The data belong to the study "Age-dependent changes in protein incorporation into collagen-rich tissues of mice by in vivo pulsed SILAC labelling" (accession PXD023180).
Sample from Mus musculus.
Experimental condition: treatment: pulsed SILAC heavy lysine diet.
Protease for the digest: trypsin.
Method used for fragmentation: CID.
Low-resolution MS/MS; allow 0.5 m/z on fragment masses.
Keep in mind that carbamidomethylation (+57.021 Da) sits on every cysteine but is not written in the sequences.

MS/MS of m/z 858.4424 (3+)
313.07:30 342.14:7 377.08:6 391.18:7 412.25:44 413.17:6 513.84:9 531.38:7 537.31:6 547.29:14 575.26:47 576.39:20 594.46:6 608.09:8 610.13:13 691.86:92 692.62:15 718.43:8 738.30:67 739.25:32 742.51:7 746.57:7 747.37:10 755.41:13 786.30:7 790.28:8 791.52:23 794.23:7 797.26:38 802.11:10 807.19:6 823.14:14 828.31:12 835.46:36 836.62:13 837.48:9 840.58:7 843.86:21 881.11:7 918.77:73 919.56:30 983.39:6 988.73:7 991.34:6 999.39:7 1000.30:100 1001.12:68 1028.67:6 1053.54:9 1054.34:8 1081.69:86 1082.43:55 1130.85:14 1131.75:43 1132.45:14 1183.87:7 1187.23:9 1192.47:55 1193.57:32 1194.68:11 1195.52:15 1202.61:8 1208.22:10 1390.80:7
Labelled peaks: 1053.54 [y10]; 594.46 [y11^2]; 691.86 [y13^2]; 755.41 [y14^2]; 918.77 [y17^2]; 1000.30 [y18^2]; 1081.69 [y19^2]; 1130.85 [y20^2]; 1195.52 [y21^2]; 797.26 [y21^3]; 313.07 [b3]; 412.25 [b4]; 575.26 [b5]; 738.30 [b6]; 1192.47 [b10]; 547.29 [a5]; 413.17 [b4+i]; 576.39 [b5+i]; 739.25 [b6+i]; 1193.57 [b10+i]
Putative IDs:
1) AIQVYYNPDQPPK[Label:13C(6)]PGMIDSATQK[Label:13C(6)] (prob. 90%)
Elemental formula: C102[13C]12H177N29O36S
Theoretical neutral mass: 2572.3034 Da
Intensity explained: 57%
Cleavages seen: 9 of 22
Protein match: Fibrinogen gamma chain (Fgg, Q8VCM7)
Taxon: Mus musculus
Stretches of unproven order: A1-I2, N7-D9, P14-K23